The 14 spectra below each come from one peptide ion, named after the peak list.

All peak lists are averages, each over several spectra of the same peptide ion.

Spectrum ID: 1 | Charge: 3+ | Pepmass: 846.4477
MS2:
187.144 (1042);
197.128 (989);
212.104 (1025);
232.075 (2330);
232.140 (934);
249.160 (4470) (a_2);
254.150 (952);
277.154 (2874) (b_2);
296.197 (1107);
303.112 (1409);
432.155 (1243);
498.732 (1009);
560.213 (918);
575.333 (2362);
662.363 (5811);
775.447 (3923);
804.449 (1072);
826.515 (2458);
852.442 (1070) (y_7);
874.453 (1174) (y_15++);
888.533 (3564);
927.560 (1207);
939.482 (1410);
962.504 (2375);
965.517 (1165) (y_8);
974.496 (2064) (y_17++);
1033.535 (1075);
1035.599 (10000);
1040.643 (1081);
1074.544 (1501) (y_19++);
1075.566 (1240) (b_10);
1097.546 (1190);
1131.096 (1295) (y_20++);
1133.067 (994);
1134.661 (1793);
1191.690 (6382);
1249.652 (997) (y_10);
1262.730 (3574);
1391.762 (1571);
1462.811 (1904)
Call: YIISLAEGLDNVHFLGYLDKEK (0.90)
Species: Escherichia coli

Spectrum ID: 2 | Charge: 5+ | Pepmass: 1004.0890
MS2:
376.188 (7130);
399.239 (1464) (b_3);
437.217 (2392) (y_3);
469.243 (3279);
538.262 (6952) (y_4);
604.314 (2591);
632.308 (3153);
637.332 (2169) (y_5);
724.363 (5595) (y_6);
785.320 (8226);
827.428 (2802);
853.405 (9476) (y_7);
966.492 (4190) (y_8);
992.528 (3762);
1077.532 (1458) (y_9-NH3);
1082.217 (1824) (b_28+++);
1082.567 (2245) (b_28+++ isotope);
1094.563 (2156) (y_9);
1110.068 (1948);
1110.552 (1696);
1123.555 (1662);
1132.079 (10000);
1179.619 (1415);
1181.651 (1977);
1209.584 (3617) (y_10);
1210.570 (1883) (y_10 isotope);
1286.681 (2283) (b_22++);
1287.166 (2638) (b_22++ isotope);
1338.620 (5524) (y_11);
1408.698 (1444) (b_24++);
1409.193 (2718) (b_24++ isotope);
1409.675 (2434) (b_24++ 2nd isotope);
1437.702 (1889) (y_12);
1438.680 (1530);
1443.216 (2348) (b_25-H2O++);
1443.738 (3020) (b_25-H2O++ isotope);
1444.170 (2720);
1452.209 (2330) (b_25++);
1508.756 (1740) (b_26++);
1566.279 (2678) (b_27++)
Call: WLVVDEVTQPTKEITLEAARYEDESLN(deam)LGDYVEDQIESVTFDR (0.85)
Species: Escherichia coli

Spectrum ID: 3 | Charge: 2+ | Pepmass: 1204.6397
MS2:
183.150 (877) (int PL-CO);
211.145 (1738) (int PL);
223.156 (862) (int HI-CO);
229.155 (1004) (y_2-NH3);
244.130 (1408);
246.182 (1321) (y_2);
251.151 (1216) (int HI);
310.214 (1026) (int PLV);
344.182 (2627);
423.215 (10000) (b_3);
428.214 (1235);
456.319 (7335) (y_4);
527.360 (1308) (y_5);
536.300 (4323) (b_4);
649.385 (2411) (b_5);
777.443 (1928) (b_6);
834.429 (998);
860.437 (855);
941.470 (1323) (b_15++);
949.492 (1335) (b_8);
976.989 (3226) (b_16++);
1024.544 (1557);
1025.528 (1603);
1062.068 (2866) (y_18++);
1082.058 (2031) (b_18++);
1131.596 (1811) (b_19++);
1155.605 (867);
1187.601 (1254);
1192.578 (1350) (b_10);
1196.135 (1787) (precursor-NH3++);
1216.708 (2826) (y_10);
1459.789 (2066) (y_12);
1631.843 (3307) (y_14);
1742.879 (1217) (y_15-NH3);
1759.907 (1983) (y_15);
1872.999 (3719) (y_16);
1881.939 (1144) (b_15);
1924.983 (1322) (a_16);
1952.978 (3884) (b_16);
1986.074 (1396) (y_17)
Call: VWHILQGDQDLREQYAPLVK (0.99)
Species: Escherichia coli

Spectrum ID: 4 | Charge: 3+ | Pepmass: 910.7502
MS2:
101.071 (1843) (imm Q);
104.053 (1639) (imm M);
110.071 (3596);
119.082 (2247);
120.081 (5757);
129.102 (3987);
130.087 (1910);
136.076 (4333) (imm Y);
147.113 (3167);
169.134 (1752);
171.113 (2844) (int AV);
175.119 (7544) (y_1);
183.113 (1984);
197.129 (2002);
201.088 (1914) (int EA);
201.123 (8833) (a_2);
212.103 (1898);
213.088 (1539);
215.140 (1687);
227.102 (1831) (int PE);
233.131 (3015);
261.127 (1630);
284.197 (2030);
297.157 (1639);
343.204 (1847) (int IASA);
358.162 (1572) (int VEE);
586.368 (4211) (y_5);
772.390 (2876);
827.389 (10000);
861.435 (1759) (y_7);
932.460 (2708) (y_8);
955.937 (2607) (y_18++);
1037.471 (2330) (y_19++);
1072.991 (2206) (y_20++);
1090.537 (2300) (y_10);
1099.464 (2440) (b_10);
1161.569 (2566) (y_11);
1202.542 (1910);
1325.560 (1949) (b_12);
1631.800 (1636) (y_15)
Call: EVVEEAYAADPEMIASAAC(cam)DIQAVR with a sodium ion in place of a proton (+21.982 Da); the site is not settled (0.90)
Species: Escherichia coli

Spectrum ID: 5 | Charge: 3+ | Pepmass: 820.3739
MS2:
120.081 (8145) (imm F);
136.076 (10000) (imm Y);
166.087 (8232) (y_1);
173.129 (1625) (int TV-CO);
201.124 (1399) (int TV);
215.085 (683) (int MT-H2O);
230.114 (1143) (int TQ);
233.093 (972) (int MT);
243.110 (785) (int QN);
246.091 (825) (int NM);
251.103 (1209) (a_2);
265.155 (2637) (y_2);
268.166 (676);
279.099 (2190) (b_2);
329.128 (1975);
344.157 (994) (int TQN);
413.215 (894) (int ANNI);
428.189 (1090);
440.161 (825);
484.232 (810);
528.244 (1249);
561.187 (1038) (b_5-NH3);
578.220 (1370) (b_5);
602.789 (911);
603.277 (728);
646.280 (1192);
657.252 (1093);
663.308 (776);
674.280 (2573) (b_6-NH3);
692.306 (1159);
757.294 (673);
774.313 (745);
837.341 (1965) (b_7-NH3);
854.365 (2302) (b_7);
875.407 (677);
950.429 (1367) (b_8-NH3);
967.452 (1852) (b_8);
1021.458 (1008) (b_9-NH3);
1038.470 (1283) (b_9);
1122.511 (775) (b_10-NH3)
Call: YDANNIYLATTYSETQNMTVF (0.90)
Species: Escherichia coli

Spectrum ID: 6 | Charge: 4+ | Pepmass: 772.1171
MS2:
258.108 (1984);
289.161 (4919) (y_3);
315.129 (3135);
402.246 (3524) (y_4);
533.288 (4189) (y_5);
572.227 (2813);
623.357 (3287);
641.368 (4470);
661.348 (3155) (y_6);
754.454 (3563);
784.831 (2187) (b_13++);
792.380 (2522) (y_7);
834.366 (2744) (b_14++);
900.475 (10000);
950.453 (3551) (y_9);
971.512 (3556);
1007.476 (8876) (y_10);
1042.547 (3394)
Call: WTDQSGQDRYTTEVVVNVGGTMQMLGGR (0.90)
Species: Escherichia coli

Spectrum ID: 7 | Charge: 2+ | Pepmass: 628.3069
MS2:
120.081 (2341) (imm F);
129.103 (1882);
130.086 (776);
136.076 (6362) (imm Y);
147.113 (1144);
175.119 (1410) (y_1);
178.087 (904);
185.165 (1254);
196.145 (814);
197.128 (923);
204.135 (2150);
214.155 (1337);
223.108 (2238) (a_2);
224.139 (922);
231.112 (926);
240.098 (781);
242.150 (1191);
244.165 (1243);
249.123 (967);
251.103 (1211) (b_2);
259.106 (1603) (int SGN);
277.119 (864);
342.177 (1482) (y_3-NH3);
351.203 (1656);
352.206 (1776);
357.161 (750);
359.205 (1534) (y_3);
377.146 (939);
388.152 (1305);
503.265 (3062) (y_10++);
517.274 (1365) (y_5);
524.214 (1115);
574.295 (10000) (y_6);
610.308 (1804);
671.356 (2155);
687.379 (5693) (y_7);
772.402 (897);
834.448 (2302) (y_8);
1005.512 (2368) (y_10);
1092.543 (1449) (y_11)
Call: YSGNFLGGTPSR (0.99)
Species: Escherichia coli

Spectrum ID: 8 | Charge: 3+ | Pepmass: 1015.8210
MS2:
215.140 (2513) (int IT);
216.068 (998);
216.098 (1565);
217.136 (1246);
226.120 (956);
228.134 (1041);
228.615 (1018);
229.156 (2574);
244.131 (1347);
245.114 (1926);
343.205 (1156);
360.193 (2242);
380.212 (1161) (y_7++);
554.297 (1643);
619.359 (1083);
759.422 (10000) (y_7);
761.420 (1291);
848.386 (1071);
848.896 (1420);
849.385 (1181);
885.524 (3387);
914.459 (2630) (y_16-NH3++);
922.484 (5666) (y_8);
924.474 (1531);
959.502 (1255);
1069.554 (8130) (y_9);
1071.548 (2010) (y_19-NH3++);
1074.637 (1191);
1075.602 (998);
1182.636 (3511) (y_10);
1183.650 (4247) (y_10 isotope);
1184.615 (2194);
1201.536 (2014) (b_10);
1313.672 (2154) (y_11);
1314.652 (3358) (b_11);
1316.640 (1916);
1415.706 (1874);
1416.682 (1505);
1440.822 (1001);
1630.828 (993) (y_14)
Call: WSLDHFTQGEITN(deam)TTMLFYPGVMISR (0.90)
Species: Escherichia coli

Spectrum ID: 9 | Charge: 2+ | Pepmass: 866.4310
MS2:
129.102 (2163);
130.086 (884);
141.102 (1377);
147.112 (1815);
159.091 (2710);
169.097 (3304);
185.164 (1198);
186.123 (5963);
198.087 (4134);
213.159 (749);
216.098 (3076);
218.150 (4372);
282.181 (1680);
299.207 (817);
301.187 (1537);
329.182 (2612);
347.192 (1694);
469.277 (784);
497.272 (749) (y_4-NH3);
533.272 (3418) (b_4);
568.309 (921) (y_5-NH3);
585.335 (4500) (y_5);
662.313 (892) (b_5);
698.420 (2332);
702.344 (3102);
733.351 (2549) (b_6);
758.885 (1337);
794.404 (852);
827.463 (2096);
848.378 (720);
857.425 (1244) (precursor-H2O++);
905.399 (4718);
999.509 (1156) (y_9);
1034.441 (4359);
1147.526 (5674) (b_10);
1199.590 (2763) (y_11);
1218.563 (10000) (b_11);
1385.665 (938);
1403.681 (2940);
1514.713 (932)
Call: YQQLEAALDDAPEIR (0.90)

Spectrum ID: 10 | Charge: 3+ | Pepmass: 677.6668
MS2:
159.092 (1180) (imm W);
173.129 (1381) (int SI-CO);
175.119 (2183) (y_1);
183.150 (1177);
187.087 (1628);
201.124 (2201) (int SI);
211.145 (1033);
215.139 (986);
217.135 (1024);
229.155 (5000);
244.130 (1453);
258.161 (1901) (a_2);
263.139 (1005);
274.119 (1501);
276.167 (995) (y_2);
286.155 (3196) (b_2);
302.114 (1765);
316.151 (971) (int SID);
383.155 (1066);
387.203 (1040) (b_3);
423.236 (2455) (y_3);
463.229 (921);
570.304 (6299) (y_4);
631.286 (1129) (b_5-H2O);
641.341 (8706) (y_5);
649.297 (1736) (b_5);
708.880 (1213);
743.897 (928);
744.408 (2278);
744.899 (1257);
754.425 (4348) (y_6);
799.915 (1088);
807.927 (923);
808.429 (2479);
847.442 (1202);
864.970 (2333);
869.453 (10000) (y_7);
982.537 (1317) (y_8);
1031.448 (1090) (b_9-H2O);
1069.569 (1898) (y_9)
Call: VWTFDPSESIDIAFFTR (0.99)

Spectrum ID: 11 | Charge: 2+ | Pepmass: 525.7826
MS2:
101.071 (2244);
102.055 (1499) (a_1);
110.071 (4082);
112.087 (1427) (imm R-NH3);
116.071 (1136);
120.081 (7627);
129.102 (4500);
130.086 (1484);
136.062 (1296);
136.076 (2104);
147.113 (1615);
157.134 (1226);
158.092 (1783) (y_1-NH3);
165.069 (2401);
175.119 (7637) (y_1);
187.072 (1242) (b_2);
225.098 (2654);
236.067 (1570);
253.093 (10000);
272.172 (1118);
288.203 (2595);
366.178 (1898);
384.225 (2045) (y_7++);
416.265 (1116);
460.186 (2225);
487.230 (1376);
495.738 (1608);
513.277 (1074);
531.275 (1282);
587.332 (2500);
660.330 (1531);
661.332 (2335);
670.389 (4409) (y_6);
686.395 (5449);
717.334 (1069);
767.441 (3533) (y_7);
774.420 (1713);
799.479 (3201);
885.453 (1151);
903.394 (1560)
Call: EGPPPEVVAR (0.90)
Species: Escherichia coli

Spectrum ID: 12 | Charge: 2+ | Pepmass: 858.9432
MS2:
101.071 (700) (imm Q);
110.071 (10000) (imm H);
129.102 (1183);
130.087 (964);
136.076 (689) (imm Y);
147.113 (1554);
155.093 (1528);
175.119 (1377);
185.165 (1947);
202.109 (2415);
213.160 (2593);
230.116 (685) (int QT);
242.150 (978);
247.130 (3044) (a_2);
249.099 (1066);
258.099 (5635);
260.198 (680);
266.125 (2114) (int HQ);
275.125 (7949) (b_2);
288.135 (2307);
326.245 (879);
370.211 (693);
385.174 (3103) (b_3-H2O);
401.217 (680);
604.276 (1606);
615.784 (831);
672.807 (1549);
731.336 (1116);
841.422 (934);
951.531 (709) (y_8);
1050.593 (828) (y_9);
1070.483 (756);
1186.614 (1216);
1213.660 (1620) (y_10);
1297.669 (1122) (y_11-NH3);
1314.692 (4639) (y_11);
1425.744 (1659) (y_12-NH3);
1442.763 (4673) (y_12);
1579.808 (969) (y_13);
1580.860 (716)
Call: HHQTYVTNLNNLIK plus a sodium ion in place of a proton (+21.982 Da), site not determined (0.90)
Species: Escherichia coli

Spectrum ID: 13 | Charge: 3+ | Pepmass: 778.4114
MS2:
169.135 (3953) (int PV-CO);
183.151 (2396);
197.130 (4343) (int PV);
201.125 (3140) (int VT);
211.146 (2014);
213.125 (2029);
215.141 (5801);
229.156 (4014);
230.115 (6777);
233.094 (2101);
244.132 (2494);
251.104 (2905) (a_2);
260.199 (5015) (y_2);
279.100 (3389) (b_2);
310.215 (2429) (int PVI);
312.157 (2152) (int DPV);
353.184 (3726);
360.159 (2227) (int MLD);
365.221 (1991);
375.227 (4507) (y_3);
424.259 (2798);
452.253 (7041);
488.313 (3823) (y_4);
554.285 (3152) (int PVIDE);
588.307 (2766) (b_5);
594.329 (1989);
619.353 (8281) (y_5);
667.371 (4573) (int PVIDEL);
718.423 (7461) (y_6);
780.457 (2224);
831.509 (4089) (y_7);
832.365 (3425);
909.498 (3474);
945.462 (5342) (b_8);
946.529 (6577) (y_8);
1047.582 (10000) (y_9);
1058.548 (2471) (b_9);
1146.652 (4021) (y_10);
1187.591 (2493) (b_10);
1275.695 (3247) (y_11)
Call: YDPVIDELLEVTDLVMLDLK (0.99)
Species: Escherichia coli

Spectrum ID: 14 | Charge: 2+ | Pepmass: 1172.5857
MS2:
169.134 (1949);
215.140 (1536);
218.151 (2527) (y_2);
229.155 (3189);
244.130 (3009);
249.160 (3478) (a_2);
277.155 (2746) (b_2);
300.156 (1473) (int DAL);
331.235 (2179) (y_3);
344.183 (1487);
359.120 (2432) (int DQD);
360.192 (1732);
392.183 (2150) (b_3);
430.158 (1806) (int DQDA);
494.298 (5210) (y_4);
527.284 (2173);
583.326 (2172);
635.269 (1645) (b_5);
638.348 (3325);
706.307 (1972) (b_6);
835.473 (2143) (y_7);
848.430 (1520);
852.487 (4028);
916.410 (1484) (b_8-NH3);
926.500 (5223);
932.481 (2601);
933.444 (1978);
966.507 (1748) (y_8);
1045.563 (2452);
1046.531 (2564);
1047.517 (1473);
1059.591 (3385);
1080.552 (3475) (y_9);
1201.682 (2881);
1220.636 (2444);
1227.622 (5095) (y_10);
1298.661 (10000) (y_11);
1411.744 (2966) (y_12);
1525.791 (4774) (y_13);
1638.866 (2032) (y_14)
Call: YLDQDALNIAFNMNNIYLAK (0.99)

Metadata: The analysed material came from Escherichia coli. Fragmentation technique: HCD.